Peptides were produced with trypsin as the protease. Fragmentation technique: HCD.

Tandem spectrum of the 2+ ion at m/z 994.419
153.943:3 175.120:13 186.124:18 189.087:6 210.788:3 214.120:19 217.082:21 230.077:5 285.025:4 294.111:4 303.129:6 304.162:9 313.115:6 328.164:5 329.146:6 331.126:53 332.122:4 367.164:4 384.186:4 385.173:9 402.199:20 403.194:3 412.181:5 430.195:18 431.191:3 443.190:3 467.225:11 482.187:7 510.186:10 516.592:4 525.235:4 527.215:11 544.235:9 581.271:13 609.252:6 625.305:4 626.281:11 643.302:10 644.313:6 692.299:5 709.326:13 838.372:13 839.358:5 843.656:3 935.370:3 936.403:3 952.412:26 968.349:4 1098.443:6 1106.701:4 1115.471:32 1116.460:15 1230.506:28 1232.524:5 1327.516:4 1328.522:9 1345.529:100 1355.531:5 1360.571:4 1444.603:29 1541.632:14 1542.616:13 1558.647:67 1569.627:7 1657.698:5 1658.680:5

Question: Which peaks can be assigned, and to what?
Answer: 175.120 = y1 +R; 304.162 = y2 +E; 467.225 = y3 +Y; 581.271 = y4 +N; 709.326 = y5 +Q; 838.372 = y6 +E; 952.412 = y7 +N; 1115.471 = y8 +Y; 1230.506 = y9 +D; 1345.529 = y10 +D; 1444.603 = y11 +V; 1558.647 = y12 +N; 1657.698 = y13 +V; 217.082 = b2 +TD; 331.126 = b3 +N; 430.195 = b4 +V; 544.235 = b5 +N; 643.302 = b6 +V; 692.299 = y5-NH3; 1098.443 = y8-NH3; 1327.516 = y10-H2O; 1328.522 = y10-NH3; 1541.632 = y12-NH3; 313.115 = b3-H2O; 412.181 = b4-H2O; 527.215 = b5-NH3; 626.281 = b6-NH3; 189.087 = a2; 303.129 = a3; 402.199 = a4; 186.124 = int(NV-CO); 214.120 = int(NV); 230.077 = int(DN); 328.164 = int(NVN); 329.146 = int(DNV); 443.190 = int(DNVN)

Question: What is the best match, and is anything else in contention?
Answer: TDNVNVDDYNEQNYER (prob. 0.99)

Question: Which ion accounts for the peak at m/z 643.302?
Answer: The peak at m/z 643.302 comes from b6, that is, the first 6 residues (TDNVNV), charge 1+.

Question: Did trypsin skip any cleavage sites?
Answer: Missed sites: 0.

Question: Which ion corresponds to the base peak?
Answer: m/z 1345.529 is due to y10, that is, the last 10 residues (DDYNEQNYER), charge 1+.